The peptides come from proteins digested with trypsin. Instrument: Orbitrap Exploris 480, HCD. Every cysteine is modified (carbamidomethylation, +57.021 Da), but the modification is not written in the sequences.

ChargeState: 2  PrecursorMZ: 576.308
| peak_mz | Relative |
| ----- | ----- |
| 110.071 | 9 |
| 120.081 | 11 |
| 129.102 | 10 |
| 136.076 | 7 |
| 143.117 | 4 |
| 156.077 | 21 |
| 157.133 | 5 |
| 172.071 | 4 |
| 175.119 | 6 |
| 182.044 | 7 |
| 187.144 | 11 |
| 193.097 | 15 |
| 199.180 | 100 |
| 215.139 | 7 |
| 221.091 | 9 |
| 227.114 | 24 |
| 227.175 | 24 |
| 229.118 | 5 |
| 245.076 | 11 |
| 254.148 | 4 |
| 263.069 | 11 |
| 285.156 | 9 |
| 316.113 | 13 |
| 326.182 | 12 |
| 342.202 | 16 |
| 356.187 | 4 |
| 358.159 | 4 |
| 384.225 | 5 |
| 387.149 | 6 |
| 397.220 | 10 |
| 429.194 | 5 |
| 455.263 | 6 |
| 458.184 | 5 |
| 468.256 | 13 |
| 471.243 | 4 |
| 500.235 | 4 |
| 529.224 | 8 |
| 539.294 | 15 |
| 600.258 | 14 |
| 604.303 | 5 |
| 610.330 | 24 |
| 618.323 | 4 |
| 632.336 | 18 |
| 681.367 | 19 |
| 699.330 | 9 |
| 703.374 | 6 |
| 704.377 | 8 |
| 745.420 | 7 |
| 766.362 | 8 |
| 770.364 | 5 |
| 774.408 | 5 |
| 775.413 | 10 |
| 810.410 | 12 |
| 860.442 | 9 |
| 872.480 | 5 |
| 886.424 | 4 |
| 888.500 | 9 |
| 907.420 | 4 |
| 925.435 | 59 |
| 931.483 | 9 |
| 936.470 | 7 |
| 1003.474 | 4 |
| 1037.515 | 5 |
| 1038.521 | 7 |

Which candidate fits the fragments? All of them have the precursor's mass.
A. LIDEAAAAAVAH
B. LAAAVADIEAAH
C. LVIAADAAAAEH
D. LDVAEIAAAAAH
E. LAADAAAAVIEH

A, namely LIDEAAAAAVAH. b and y ions matched to peaks: 14 for A, 3 for B, 2 for C, 4 for D and 2 for E.

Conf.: confident
Annotation:
| m/z | ion |
|---|---|
| 156.077 | y1 |
| 227.114 | y2 |
| 326.182 | y3 |
| 397.220 | y4 |
| 468.256 | y5 |
| 539.294 | y6 |
| 610.330 | y7 |
| 681.367 | y8 |
| 810.410 | y9 |
| 925.435 | y10 |
| 1038.521 | y11 |
| 227.175 | b2 |
| 342.202 | b3 |
| 471.243 | b4 |
| 907.420 | y10-H2O |
| 199.180 | a2 |
| 229.118 | int(ID) |
| 245.076 | int(DE) |
| 285.156 | int(AAAA) |
| 316.113 | int(DEA) |
| 358.159 | int(IDE) |
| 387.149 | int(DEAA) |
| 429.194 | int(IDEA) |
| 110.071 | Imm-H |